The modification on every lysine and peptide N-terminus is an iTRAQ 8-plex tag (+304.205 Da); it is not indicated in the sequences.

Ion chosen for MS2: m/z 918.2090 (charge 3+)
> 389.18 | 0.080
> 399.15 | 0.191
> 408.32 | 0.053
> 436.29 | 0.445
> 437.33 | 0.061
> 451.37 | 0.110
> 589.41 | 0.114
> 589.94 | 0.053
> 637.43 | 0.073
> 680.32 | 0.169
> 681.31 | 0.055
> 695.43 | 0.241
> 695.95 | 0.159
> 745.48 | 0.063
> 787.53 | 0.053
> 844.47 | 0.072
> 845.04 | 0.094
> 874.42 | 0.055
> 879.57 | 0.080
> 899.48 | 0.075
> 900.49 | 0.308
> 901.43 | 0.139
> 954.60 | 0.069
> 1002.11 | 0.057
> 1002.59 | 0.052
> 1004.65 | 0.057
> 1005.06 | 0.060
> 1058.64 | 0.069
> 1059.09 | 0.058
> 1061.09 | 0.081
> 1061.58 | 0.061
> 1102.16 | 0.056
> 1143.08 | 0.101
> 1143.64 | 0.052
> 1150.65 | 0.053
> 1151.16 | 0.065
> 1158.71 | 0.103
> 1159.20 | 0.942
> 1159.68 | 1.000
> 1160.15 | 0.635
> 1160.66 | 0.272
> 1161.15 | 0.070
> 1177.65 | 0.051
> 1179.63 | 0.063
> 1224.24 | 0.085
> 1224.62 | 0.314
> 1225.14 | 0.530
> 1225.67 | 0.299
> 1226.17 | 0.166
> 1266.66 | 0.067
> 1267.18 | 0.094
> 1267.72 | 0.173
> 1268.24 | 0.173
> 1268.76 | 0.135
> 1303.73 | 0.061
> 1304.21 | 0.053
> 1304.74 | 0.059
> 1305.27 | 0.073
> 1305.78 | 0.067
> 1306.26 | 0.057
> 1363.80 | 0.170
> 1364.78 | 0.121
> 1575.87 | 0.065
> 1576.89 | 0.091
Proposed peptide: MPVIKPDIANWELSVK
Confidence in the match: 0.99
Modifications: only the fixed ones
Chemical formula: C106[13C]21H210N29[15N]3O32S
Monoisotopic mass: 2751.6125 Da
Error: -2.7 ppm
Matched intensity: 33%
Protein match: Propionyl-CoA carboxylase alpha chain, mitochondrial (PCCA, P05165)
Labelled peaks:
* 451.37 = y1
* 637.43 = y3
* 879.57 = y5
* 1179.63 = y7
* 1363.80 = y9
* 1575.87 = y11
* 1004.65 = y12(2+)
* 1061.09 = y13(2+)
* 1159.68 = y15(2+)
* 436.29 = b1
* 745.48 = b4
* 1177.65 = b5
* 589.41 = b5(2+)
* 695.43 = b7(2+)
* 787.53 = b9(2+)
* 844.47 = b10(2+)
* 1002.11 = b12(2+)
* 1058.64 = b13(2+)
* 408.32 = a1
* 1143.08 = b15-18(2+) or b15-17(2+)
* 437.33 = b1 13C
* 1364.78 = y9 13C

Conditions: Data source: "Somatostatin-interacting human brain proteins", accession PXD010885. The sample was sourced from Homo sapiens. Streptavidin bead capture with biotinylated SST baits, acidic elution, TCEP reduction, 4-vinylpyridine alkylation, trypsin digestion, iTRAQ 8-plex labelling, pooled; C18 or high pH fractionation; nanoLC C18 on Orbitrap Fusion, SPS-MS3 (CID MS2, HCD MS3). Recorded for this sample: material: brain frontal lobe extract; clinical group: non-dementia postmortem; extract: streptavidin affinity capture eluate with biotinylated somatostatin peptide baits; mixed baits: SST28, SST14, SST14Δ7–10 control. Protein cleavage by trypsin. Instrument: Orbitrap Fusion ETD; fragmentation: CID. Fragment masses are of low resolution, good to about 0.5 m/z.